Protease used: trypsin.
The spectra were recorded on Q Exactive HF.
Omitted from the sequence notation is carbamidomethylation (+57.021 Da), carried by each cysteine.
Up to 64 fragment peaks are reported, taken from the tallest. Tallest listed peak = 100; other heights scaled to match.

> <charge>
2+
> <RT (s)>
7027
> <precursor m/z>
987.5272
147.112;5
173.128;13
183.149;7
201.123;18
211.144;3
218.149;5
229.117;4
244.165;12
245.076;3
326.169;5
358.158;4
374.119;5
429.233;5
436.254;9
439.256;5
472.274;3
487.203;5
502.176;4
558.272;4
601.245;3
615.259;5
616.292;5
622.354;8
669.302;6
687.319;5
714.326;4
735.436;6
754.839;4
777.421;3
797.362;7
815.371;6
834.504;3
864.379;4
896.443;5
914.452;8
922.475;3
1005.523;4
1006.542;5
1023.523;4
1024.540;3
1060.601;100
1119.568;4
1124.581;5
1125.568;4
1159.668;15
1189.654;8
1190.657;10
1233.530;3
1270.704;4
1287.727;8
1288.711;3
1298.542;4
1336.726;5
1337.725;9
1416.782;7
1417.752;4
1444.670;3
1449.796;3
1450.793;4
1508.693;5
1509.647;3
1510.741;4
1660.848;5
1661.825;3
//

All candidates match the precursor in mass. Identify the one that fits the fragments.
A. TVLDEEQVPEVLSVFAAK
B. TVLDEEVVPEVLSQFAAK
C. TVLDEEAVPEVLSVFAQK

TVLDEEQVPEVLSVFAAK, choice A.

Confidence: 99%
Labelled peaks: 1060.601 [y(10)], 201.123 [b(2)], 1159.668 [y(11)], 173.128 [a(2)], 436.254 [y(4)], 622.354 [y(6)], 1287.727 [y(12)], 914.452 [b(8)], 797.362 [b(7)-18], 1416.782 [y(13)], 735.436 [y(7)], 815.371 [b(7)], 669.302 [b(6)-18], 326.169 [int. VPE], 896.443 [b(8)-18], 1660.848 [y(15)], 147.112 [y(1)], 429.233 [b(4)], 487.203 [int. LDEE], 439.256 [int. PEVL], 218.149 [y(2)], 374.119 [int. DEE], 687.319 [b(6)], 502.176 [int. DEEQ], 558.272 [b(5)], 358.158 [int. LDE], 1270.704 [y(12)-17], 229.117 [int. LD], 245.076 [int. DE], 834.504 [y(8)]